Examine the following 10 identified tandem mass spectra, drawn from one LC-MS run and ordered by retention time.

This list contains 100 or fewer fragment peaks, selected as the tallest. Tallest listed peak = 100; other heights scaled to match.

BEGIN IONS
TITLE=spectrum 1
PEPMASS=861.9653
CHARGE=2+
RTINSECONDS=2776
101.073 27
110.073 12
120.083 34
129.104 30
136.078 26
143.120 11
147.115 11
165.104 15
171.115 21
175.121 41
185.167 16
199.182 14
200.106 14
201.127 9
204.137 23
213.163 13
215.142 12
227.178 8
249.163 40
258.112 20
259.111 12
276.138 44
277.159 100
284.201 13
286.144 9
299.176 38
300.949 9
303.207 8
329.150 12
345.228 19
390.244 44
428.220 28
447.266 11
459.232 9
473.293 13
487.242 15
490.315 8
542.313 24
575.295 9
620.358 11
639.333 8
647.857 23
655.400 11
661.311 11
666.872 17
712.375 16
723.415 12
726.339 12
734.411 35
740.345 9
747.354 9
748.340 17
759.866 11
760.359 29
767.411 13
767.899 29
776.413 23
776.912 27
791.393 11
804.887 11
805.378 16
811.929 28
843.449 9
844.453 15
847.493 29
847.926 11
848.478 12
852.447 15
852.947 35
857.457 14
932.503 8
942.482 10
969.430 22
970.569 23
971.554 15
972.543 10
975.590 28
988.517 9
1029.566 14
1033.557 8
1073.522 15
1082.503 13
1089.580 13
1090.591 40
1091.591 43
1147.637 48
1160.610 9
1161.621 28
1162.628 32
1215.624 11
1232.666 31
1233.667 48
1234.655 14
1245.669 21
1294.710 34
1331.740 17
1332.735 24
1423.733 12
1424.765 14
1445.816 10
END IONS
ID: VAQEFGDKINFQGIR isolated at M+1 (0.99)
Monoisotopic mass: 1720.8897 Da | Explained intensity: 34%
Annotated peaks: 101.073 -> Q immonium, 120.083 -> F immonium, 143.120 -> a2, 171.115 -> b2, 175.121 -> y1, 299.176 -> b3, 329.150 -> int AQE, 345.228 -> y3, 428.220 -> b4, 473.293 -> y4, 575.295 -> b5, 620.358 -> y5, 647.857 -> y11^2, 712.375 -> y12^2, 734.411 -> y6, 767.411 -> y13-H2O^2, 767.899 -> y13-NH3^2, 776.413 -> y13^2, 776.912 -> y13^2+i, 811.929 -> y14^2, 847.493 -> y7, 852.447 -> precursor-H2O^2, 852.947 -> precursor-NH3^2, 975.590 -> y8, 988.517 -> b9, 1147.637 -> y10, 1294.710 -> y11, 1423.733 -> y12

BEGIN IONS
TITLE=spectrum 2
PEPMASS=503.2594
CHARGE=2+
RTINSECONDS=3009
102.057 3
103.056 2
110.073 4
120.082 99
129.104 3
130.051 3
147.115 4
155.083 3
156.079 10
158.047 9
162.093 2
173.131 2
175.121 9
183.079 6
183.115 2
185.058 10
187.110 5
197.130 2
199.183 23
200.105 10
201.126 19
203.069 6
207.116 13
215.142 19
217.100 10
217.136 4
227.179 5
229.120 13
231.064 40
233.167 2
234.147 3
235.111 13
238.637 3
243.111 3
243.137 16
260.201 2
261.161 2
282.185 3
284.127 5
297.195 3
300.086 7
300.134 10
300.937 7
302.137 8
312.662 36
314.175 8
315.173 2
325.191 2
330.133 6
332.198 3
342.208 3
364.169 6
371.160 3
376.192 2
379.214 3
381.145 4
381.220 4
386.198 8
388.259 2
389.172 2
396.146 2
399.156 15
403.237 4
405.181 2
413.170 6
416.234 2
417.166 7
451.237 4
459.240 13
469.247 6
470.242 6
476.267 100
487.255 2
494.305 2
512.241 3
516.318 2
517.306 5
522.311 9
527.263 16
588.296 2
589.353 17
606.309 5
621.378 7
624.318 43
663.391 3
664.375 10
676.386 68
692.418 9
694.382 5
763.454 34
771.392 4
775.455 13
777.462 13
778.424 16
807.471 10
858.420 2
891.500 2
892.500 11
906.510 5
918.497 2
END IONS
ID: N[+0.9840]DVSIPGFR (0.99)
Monoisotopic mass: 1004.4927 Da | Explained intensity: 44%
Annotated peaks: 120.082 -> F immonium, 155.083 -> int PG, 173.131 -> int SI-CO, 175.121 -> y1, 183.115 -> int SI-H2O, 187.110 -> int VS, 201.126 -> int SI, 203.069 -> a2, 231.064 -> b2, 238.637 -> y4^2, 302.137 -> a3, 330.133 -> b3, 379.214 -> y3, 389.172 -> a4, 399.156 -> b4-H2O, 417.166 -> b4, 459.240 -> y4-NH3, 476.267 -> y4, 512.241 -> b5-H2O, 589.353 -> y5, 676.386 -> y6, 775.455 -> y7

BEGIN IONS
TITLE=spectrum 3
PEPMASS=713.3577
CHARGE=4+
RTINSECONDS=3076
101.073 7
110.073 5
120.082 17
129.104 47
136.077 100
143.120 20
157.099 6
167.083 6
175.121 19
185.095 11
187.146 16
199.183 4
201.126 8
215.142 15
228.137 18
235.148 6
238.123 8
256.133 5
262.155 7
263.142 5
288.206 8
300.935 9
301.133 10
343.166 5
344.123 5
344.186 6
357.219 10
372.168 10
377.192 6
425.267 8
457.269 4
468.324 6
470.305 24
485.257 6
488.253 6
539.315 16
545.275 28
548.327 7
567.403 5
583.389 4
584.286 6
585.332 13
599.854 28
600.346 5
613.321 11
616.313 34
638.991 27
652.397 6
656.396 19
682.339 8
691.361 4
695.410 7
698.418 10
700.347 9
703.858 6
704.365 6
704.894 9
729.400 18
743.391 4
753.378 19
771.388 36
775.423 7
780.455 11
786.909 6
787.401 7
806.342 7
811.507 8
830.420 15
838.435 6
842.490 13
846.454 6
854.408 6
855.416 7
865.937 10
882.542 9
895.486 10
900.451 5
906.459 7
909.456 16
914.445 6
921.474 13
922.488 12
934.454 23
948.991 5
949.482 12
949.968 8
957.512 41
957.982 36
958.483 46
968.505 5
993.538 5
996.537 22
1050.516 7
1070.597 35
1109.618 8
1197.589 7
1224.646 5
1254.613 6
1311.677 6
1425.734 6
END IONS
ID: YHALQSAYPSASFNSDITDQINHLR isolated at M+2 (0.99)
Monoisotopic mass: 2847.3576 Da | Explained intensity: 47%
Annotated peaks: 101.073 -> Q immonium, 110.073 -> H immonium, 120.082 -> F immonium, 136.077 -> Y immonium, 175.121 -> y1, 238.123 -> int PSA-H2O, 256.133 -> int PSA, 288.206 -> y2, 301.133 -> b2, 343.166 -> int PSAS, 372.168 -> b3, 377.192 -> b7-H2O^2, 425.267 -> y3, 485.257 -> b4, 539.315 -> y4, 613.321 -> b5, 638.991 -> y17^3, 652.397 -> y5, 682.339 -> b6-H2O, 700.347 -> b6, 704.365 -> y12-H2O^2, 743.391 -> a7, 753.378 -> b7-H2O, 771.388 -> b7, 780.455 -> y6, 786.909 -> y13^2, 830.420 -> y14^2, 854.408 -> b23^3, 865.937 -> y15^2, 895.486 -> y7, 900.451 -> y16-H2O^2, 906.459 -> a8, 909.456 -> y16^2, 934.454 -> b8, 957.982 -> y17^2, 958.483 -> y17^2+i, 996.537 -> y8, 1109.618 -> y9, 1224.646 -> y10, 1311.677 -> y11, 1425.734 -> y12

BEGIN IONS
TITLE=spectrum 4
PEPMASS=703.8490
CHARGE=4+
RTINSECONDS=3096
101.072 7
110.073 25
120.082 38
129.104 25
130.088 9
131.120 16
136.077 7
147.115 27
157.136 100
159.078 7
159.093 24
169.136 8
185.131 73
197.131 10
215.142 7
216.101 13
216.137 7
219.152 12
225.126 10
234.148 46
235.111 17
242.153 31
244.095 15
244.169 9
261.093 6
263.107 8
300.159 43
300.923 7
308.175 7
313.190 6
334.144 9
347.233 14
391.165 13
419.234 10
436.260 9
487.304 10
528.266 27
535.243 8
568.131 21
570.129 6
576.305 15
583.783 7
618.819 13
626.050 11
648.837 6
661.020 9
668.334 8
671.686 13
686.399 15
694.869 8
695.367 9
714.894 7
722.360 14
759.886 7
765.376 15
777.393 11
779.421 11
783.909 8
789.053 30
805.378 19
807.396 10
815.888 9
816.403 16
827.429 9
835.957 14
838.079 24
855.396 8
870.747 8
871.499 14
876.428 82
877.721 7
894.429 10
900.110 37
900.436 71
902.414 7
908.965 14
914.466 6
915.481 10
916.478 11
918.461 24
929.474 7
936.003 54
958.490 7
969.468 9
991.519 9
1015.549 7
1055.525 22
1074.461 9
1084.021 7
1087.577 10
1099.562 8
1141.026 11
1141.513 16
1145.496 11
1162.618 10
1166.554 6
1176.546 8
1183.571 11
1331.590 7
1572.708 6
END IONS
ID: LADFAEARPDGDAWLQHLNDNDISK isolated at M+1 (0.99)
Monoisotopic mass: 2810.3260 Da | Explained intensity: 52%
Annotated peaks: 101.072 -> Q immonium, 110.073 -> H immonium, 120.082 -> F immonium, 129.104 -> y1-H2O, 130.088 -> y1-NH3, 147.115 -> y1, 157.136 -> a2, 159.093 -> W immonium, 185.131 -> b2, 216.137 -> y2-H2O, 234.148 -> y2, 235.111 -> int DF-CO, 242.153 -> int LQ, 244.095 -> int GDA, 263.107 -> int DF, 300.159 -> b3, 334.144 -> int ADF, 347.233 -> y3, 528.266 -> y9^2, 576.305 -> y5, 583.783 -> y10-NH3^2, 648.837 -> y11^2, 722.360 -> y19^3, 765.376 -> y20^3, 777.393 -> y13^2, 789.053 -> y21^3, 805.378 -> y7, 838.079 -> y22^3, 876.428 -> y23^3, 918.461 -> y8, 969.468 -> y17^2, 1055.525 -> y9, 1166.554 -> y10-NH3

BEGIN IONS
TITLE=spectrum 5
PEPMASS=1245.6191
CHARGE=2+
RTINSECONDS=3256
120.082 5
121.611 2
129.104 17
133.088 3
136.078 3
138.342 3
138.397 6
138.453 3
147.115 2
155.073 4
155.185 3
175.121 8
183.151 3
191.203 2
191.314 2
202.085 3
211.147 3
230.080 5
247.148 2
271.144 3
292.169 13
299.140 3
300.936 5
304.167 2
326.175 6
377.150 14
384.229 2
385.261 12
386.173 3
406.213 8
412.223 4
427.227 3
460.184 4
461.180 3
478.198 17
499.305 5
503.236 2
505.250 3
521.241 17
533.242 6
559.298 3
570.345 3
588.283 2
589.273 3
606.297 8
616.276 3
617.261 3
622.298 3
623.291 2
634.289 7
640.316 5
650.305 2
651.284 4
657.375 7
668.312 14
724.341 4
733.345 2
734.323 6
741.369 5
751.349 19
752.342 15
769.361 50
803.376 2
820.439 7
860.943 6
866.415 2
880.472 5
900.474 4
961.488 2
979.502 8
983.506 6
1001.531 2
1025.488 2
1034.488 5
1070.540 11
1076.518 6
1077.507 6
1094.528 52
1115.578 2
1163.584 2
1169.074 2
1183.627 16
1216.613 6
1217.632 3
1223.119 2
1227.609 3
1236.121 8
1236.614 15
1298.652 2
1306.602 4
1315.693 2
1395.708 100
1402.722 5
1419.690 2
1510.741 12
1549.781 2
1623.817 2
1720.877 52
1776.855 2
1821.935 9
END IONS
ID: YKNDFTPLDPDLSYYSANPIR isolated at M+1 (0.99)
Monoisotopic mass: 2488.1911 Da | Explained intensity: 75%
Annotated peaks: 120.082 -> F immonium, 136.078 -> Y immonium, 175.121 -> y1, 183.151 -> int PL-CO, 202.085 -> int ND-CO, 211.147 -> int PL, 230.080 -> int ND, 292.169 -> b2, 326.175 -> int PLD, 377.150 -> int NDF, 385.261 -> y3, 406.213 -> b3, 427.227 -> int TPLD, 478.198 -> int NDFT, 499.305 -> y4, 503.236 -> b4-H2O, 505.250 -> int KNDF, 521.241 -> b4, 570.345 -> y5, 640.316 -> a5, 650.305 -> b5-H2O, 651.284 -> b5-NH3, 657.375 -> y6, 668.312 -> b5, 741.369 -> a6, 751.349 -> b6-H2O, 769.361 -> b6, 820.439 -> y7, 860.943 -> y15^2, 866.415 -> b7, 961.488 -> b8-H2O, 979.502 -> b8, 983.506 -> y8, 1070.540 -> y9, 1076.518 -> b9-H2O, 1077.507 -> b9-NH3, 1094.528 -> b9, 1163.584 -> y20^2, 1183.627 -> y10, 1236.121 -> precursor-H2O^2, 1236.614 -> precursor-NH3^2, 1298.652 -> y11, 1306.602 -> b11, 1395.708 -> y12, 1419.690 -> b12, 1510.741 -> y13, 1623.817 -> y14, 1720.877 -> y15, 1821.935 -> y16

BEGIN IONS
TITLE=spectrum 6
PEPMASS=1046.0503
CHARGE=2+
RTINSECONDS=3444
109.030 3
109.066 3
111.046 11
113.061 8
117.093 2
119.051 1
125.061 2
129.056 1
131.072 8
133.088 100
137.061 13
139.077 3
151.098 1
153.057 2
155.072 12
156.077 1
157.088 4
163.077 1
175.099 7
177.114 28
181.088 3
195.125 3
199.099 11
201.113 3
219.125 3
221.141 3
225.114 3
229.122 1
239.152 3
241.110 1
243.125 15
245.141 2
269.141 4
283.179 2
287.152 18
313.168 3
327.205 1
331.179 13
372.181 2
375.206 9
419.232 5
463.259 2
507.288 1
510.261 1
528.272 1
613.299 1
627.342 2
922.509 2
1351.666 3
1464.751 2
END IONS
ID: ELEVGVIGNEEPIVSEIGAH (0.90)
Monoisotopic mass: 2090.0532 Da | Explained intensity: 4%
Annotated peaks: 156.077 -> y1, 372.181 -> b3, 510.261 -> b5-H2O, 528.272 -> b5, 613.299 -> y6, 627.342 -> b6, 922.509 -> y9, 1351.666 -> y13, 1464.751 -> y14

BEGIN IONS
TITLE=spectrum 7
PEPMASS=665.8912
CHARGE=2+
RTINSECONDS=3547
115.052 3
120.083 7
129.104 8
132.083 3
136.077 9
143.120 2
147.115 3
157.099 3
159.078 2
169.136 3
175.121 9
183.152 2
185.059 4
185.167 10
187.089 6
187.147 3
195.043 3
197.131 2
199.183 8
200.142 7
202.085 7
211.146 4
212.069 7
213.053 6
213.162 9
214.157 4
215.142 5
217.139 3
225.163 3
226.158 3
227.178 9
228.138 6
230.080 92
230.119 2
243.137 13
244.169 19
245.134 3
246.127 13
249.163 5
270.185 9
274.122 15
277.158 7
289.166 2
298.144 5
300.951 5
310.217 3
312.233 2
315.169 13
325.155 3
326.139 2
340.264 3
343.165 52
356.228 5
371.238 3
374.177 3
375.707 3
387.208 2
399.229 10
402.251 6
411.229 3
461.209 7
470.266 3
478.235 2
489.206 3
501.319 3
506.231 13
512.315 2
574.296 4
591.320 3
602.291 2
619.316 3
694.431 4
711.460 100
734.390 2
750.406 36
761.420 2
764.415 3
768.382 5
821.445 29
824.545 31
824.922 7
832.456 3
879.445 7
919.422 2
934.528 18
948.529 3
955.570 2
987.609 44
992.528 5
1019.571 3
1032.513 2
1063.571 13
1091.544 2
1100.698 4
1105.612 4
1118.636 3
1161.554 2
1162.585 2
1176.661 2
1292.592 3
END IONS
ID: DNIYLPLVLNR isolated at M+1 (0.99)
Monoisotopic mass: 1328.7452 Da | Explained intensity: 55%
Annotated peaks: 136.077 -> Y immonium, 175.121 -> y1, 183.152 -> int LP-CO, 185.167 -> int LV-CO, 200.142 -> int NI-CO, 202.085 -> a2, 211.146 -> int LP, 212.069 -> b2-H2O, 213.053 -> b2-NH3, 213.162 -> int LV, 228.138 -> int NI, 230.080 -> b2, 249.163 -> int IY-CO, 277.158 -> int IY, 289.166 -> y2, 310.217 -> int PLV, 315.169 -> a3, 325.155 -> b3-H2O, 326.139 -> b3-NH3, 343.165 -> b3, 402.251 -> y3, 478.235 -> a4, 489.206 -> b4-NH3, 501.319 -> y4, 506.231 -> b4, 591.320 -> a5, 602.291 -> b5-NH3, 619.316 -> b5, 694.431 -> y6-NH3, 711.460 -> y6, 824.545 -> y7, 987.609 -> y8, 1100.698 -> y9

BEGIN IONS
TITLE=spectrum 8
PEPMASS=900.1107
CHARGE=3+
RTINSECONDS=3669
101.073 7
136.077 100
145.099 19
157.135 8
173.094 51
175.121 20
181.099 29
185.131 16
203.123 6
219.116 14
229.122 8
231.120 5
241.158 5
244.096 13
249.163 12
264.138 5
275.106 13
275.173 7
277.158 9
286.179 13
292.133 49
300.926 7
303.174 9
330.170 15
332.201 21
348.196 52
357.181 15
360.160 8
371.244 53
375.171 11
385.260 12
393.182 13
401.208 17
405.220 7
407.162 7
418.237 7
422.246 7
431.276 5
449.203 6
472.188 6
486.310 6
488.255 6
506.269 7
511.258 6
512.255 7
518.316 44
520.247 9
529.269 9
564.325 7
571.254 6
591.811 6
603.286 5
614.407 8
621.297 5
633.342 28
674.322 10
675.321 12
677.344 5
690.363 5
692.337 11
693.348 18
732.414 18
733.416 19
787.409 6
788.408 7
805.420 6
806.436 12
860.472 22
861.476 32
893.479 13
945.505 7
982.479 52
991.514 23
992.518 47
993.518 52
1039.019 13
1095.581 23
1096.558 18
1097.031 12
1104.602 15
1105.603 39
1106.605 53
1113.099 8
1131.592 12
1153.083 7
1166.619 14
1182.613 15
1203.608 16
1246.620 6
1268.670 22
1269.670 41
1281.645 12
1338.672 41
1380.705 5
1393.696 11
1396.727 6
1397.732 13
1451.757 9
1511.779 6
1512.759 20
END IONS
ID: YQTLDLPMNEVFDWSEDKTPLR isolated at M+1 (0.99)
Monoisotopic mass: 2696.2792 Da | Explained intensity: 25%
Annotated peaks: 101.073 -> Q immonium, 136.077 -> Y immonium, 175.121 -> y1, 264.138 -> a2, 275.106 -> b2-NH3, 292.133 -> b2, 330.170 -> int TLD, 375.171 -> b3-H2O, 385.260 -> y3, 393.182 -> b3, 486.310 -> y4, 488.255 -> b4-H2O, 506.269 -> b4, 603.286 -> b5-H2O, 614.407 -> y5, 621.297 -> b5, 945.505 -> y8, 982.479 -> y16^2, 1039.019 -> y17^2, 1131.592 -> y9, 1153.083 -> y19^2, 1203.608 -> y20^2, 1246.620 -> y10, 1393.696 -> y11

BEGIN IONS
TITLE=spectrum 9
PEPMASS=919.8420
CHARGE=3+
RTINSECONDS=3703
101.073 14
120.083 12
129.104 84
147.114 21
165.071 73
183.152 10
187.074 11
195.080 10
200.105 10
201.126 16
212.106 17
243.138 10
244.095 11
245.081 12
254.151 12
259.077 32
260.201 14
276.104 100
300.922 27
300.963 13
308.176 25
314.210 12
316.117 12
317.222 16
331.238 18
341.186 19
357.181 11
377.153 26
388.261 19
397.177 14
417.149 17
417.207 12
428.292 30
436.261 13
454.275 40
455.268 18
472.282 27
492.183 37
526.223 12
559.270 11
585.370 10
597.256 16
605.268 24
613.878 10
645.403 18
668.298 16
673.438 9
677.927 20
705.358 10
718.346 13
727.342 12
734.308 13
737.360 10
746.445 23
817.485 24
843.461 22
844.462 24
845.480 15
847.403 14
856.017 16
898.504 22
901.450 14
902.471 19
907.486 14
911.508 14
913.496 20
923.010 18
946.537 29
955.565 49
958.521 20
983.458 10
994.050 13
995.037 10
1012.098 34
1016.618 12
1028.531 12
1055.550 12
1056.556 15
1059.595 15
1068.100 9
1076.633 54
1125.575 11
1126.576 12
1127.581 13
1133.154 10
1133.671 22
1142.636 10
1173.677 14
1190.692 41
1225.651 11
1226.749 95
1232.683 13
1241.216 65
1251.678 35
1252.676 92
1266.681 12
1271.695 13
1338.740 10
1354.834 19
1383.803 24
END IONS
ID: M[+15.9949]QTDIEIAQAADVKPITEIATIAGLK isolated at M+1 (0.99)
Monoisotopic mass: 2755.4677 Da | Explained intensity: 43%
Annotated peaks: 101.073 -> Q immonium, 129.104 -> y1-H2O, 147.114 -> y1, 212.106 -> b2-CH4SO, 259.077 -> b2-NH3, 260.201 -> y2, 276.104 -> b2, 317.222 -> y3, 357.181 -> int AADV, 377.153 -> b3, 388.261 -> y4, 492.183 -> b4, 585.370 -> y6-NH3, 605.268 -> b5, 613.878 -> y12^2, 673.438 -> y7, 677.927 -> y13^2, 734.308 -> b6, 847.403 -> b7, 856.017 -> y17^2, 913.496 -> precursor-H2O^3, 955.565 -> y19^2, 1012.098 -> y20^2, 1016.618 -> y10, 1068.100 -> y21-NH3^2, 1076.633 -> y21^2, 1133.154 -> y22^2, 1190.692 -> y23^2, 1226.749 -> y12, 1232.683 -> y24-NH3^2, 1241.216 -> y24^2, 1354.834 -> y13

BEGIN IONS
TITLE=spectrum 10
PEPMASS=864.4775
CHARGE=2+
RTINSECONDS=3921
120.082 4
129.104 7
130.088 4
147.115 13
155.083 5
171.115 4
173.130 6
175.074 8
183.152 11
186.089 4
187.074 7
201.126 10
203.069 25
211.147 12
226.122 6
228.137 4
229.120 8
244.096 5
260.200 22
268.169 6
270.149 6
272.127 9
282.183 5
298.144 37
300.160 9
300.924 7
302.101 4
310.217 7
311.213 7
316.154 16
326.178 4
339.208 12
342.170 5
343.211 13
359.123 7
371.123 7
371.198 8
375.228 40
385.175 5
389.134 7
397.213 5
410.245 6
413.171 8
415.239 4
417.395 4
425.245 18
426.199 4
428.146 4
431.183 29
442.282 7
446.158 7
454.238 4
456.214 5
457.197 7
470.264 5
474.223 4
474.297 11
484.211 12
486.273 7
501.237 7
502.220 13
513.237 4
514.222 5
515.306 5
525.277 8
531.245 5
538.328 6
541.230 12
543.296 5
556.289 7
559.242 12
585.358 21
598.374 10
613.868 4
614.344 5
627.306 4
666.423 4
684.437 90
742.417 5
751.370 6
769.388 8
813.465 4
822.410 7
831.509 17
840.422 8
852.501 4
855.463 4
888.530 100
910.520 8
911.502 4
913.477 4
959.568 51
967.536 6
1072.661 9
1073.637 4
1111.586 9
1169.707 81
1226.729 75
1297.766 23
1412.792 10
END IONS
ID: DSLN[+0.9840]AGPLAGFPLVDLK (0.99)
Monoisotopic mass: 1726.9142 Da | Explained intensity: 78%
Annotated peaks: 120.082 -> F immonium, 129.104 -> y1-H2O, 130.088 -> y1-NH3, 147.115 -> y1, 155.083 -> int GP, 173.130 -> int SL-CO, 175.074 -> a2, 183.152 -> int PL-CO, 187.074 -> int N[+0.9840]A, 201.126 -> int SL, 203.069 -> b2, 211.147 -> int PL, 226.122 -> int AGP, 229.120 -> int LN[+0.9840], 244.096 -> int N[+0.9840]AG, 260.200 -> y2, 268.169 -> int GPL, 282.183 -> int PLA, 298.144 -> b3-H2O, 300.160 -> int LN[+0.9840]A, 310.217 -> int PLV, 316.154 -> b3, 339.208 -> int AGPL, 375.228 -> y3, 413.171 -> b4-H2O, 415.239 -> int GFPL, 425.245 -> int PLVD, 431.183 -> b4, 474.223 -> a5, 474.297 -> y4, 484.211 -> b5-H2O, 502.220 -> b5, 531.245 -> a6, 538.328 -> int PLVDL, 541.230 -> b6-H2O, 559.242 -> b6, 585.358 -> y11^2, 613.868 -> y12^2, 666.423 -> y6-H2O, 684.437 -> y6, 751.370 -> b8-H2O, 769.388 -> b8, 822.410 -> b9-H2O, 831.509 -> y7, 840.422 -> b9, 855.463 -> precursor-H2O^2, 888.530 -> y8, 959.568 -> y9, 1072.661 -> y10, 1169.707 -> y11, 1226.729 -> y12, 1297.766 -> y13, 1412.792 -> y14

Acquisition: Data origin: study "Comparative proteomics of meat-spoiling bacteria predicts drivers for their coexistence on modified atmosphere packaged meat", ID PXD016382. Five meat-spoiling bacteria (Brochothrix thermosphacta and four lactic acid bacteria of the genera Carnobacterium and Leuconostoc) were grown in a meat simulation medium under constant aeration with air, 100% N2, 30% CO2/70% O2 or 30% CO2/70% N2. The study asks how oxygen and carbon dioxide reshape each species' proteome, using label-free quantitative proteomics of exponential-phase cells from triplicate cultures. Peptides were produced with trypsin as the protease. Acquisition details: instrument Q Exactive HF-X, fragmentation HCD.